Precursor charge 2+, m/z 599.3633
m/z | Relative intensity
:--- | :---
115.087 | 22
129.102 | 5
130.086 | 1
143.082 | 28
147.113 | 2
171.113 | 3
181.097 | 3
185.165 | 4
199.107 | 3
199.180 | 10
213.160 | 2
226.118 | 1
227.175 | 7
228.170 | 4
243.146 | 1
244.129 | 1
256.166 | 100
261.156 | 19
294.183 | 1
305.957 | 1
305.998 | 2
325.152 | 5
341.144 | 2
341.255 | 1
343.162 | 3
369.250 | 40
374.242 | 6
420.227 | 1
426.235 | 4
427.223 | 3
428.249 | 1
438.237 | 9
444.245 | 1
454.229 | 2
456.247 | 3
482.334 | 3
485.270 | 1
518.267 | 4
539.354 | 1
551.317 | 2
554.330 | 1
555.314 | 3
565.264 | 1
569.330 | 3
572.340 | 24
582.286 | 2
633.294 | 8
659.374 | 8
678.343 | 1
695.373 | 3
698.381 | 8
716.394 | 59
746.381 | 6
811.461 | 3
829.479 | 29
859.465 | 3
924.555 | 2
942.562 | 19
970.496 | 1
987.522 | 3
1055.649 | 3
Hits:
1. [Carbamyl]-VILLGSPTINK [90%]
Chemical formula: C54H96N14O16
Matched intensity: 85%
Backbone bonds with an ion: 9 of 10
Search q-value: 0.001
Protein: Anaerobic nitric oxide reductase flavorubredoxin (FlRd) (FlavoRb) (norV, Q18B19)
Taxon: Clostridioides difficile
Measured neutral mass: 1196.712 Da
What each peak is: 115.087 a1; 129.102 y1-H2O; 130.086 y1-NH3; 143.082 b1; 147.113 y1; 171.113 internal-LG; 181.097 internal-PT-H2O; 199.107 internal-PT; 199.180 internal-IL-CO; 227.175 internal-IL; 228.170 a2; 243.146 y2-H2O; 244.129 y2-NH3; 256.166 b2; 261.156 y2; 341.255 a3; 343.162 internal-GSPT; 369.250 b3; 374.242 y3; 426.235 internal-PTIN; 482.334 b4; 539.354 b5; 554.330 y5-H2O; 555.314 y5-NH3; 572.340 y5; 659.374 y6; 698.381 y7-H2O; 716.394 y7; 811.461 y8-H2O; 829.479 y8; 924.555 y9-H2O; 942.562 y9; 1055.649 y10

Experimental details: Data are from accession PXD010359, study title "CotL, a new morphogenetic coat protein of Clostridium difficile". Taxon: Clostridioides difficile 630. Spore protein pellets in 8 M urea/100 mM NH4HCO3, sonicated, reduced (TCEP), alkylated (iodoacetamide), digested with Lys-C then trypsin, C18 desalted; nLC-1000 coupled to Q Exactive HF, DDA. Recorded for this sample: strain: 630; material: spores; extract: total spore proteins, urea 8 M. Proteins were digested with trypsin. MS2 spectra: HCD, acquired on Q Exactive HF.